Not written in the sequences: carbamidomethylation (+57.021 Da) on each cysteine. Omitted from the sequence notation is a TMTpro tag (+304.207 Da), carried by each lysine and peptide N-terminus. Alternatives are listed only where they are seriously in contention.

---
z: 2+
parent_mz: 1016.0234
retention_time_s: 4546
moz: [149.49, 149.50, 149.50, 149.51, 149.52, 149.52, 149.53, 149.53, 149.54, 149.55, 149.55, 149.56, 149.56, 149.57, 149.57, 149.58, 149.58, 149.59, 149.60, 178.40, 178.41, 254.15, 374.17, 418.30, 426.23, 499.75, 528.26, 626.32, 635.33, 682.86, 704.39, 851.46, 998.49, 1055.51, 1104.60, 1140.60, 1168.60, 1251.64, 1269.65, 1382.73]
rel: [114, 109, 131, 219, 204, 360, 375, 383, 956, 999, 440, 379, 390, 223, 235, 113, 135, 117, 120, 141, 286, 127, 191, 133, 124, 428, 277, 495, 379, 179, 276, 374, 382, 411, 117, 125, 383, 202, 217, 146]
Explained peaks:
418.30  b1 +L
704.39  b4 +GND
851.46  b5 +F
998.49  b6 +M(+15.99)
1055.51  b7 +G
1168.60  b8 +I
1269.65  b9 +T
1382.73  b10 +L
1104.60  b8-CH4SO
1251.64  b9-H2O
1140.60  a8
374.17  ASSQ internal
Peptide call: LGNDFM(+15.99)GITLASSQAVS [0.99]
Formula: C81[13C]7H144N20[15N]2O30S
Explained intensity: 26%
Protein match: Glyoxalase domain-containing protein 4 (GLOD4, Q9HC38)
Taxon: Homo sapiens
Observed mass: 2030.032 Da
Termini: one end was not made by the enzyme

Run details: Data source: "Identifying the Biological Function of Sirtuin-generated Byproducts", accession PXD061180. Species of origin: Homo sapiens. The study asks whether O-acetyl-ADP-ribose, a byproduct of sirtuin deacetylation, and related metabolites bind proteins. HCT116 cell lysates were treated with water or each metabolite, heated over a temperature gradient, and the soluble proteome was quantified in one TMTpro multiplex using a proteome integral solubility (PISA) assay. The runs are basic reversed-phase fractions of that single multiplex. The sample: strain: HCT116; material: cell lysate; extract: soluble fraction after 48-58 °C heat gradient; multiplexed treatments: water control, O-acetyl-ADP-ribose, ADP-ribose, nicotinamide, NAD, AMP (1 mM each). Digestion was done with trypsin. Instrument used: Orbitrap Fusion Lumos. Fragmentation used: HCD.